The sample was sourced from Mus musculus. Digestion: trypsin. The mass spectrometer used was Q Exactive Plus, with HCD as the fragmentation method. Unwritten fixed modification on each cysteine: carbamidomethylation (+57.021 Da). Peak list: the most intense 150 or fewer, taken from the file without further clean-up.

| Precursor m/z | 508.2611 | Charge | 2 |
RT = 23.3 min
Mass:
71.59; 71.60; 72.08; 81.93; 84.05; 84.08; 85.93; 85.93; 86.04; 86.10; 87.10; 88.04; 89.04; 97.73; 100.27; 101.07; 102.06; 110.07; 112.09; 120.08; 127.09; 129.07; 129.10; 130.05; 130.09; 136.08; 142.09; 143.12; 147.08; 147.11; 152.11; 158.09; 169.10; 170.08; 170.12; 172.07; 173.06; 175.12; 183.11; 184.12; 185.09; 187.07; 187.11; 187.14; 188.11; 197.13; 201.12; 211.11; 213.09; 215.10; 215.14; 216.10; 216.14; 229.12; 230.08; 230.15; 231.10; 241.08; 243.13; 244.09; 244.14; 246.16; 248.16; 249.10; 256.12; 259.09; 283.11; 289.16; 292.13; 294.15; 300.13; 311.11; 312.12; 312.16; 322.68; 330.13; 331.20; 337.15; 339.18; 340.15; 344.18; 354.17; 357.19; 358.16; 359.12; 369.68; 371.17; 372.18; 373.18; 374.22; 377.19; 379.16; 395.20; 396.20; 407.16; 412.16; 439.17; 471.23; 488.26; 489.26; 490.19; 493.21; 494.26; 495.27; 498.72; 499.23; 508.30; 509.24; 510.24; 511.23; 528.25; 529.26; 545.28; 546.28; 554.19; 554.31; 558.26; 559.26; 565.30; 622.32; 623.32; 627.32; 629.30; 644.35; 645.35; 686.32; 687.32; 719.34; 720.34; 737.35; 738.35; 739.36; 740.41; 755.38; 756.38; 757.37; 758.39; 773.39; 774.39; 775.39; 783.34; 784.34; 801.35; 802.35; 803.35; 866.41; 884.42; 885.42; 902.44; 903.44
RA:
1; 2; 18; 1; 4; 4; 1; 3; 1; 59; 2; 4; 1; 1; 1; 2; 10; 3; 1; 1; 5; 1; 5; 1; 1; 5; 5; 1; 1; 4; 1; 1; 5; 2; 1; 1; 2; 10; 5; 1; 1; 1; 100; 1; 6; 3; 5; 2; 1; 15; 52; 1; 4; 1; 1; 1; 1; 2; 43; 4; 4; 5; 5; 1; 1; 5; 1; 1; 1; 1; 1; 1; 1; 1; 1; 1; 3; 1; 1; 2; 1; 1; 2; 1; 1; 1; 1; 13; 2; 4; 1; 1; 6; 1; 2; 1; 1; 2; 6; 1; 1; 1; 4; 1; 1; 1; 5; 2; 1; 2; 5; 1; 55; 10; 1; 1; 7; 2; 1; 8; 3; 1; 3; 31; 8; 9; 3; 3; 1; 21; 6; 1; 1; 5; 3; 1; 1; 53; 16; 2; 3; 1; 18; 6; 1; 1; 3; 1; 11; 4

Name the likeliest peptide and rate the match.
LEEVGNQAR [confident]

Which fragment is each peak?
immonium L/I (86.10); y5+ (545.28); y7+ (773.39); a2+ (215.14); b2+ (243.13); y6+ (644.35); immonium V (72.08); y7+ 13C (774.39); b3+ (372.18); y8+ (902.44); y5+ 13C (546.28); y1+ (175.12); immonium E (102.06); y6+ 13C (645.35); y4+ (488.26); y2+ (246.16); y7-H2O+ (755.38); y5-NH3+ (528.25); int(EE) (259.09); y8+ 13C (903.44); a2+ 13C (216.14); immonium E-H2O (84.05); y3+ (374.22); b2+ 13C (244.14); y8-H2O+ (884.42); b3+ 13C (373.18); int(EE-H2O) (241.08); immonium L/I 13C (87.10); immonium Q (101.07); y7+ 13C2 (775.39); y4-NH3+ (471.23); y3-NH3+ (357.19); int(EEV-H2O) (340.15); y8-H2O+ 13C (885.42); int(EE-CO) (231.10); y1-NH3+ (158.09); y6++ (322.68); y5-NH3+ 13C (529.26); int(GNQA) (371.17); y4+ 13C (489.26); int(GN) (172.07); y6-NH3+ (627.32); a3+ (344.18); int(EEV) (358.16); b3-H2O+ (354.17); immonium R-NH3 (112.09)
Another precursor seems to contribute: DVDGAYM[+15.9949]TK, 2+, precursor 508.22. Ions: y1+ (147.11); b2+ (215.10); y2+ (248.16); b3+ (330.13); y3+ (395.20); y4+ (558.26); y5+ (629.30); y6+ (686.32); y7+ (801.35)